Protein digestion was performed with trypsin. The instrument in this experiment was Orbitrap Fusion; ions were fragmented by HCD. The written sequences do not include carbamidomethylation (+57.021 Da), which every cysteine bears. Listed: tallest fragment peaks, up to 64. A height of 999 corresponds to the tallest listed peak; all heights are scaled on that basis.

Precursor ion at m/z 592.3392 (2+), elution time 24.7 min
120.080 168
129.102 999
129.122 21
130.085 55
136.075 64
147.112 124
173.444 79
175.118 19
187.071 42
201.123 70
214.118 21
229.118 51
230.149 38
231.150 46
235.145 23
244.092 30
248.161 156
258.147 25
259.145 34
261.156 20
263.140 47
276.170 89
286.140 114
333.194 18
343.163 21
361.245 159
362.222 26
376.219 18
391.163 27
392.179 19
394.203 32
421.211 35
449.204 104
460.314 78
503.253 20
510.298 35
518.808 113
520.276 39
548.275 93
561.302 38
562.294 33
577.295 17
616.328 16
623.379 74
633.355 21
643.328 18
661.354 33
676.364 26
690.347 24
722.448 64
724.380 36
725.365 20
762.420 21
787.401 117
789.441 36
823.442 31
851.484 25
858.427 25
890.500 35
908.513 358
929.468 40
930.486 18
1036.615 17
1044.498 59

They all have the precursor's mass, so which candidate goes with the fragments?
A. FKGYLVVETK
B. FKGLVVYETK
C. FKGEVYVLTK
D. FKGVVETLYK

C, peptide FKGEVYVLTK.

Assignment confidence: firm
Peak labels:
- 147.112: y1
- 248.161: y2
- 361.245: y3
- 460.314: y4
- 623.379: y5
- 722.448: y6
- 851.484: y7
- 908.513: y8
- 1036.615: y9
- 518.808: y9(2+)
- 276.170: b2
- 333.194: b3
- 561.302: b5
- 724.380: b6
- 823.442: b7
- 129.102: y1-H2O
- 130.085: y1-NH3
- 230.149: y2-H2O
- 890.500: y8-H2O
- 510.298: y9-NH3(2+)
- 259.145: b2-NH3
- 187.071: GE internal
- 201.123: EV-CO internal
- 229.118: EV internal
- 235.145: VY-CO internal
- 263.140: VY internal
- 286.140: GEV internal
- 449.204: GEVY internal
- 120.080: immonium F
- 136.075: immonium Y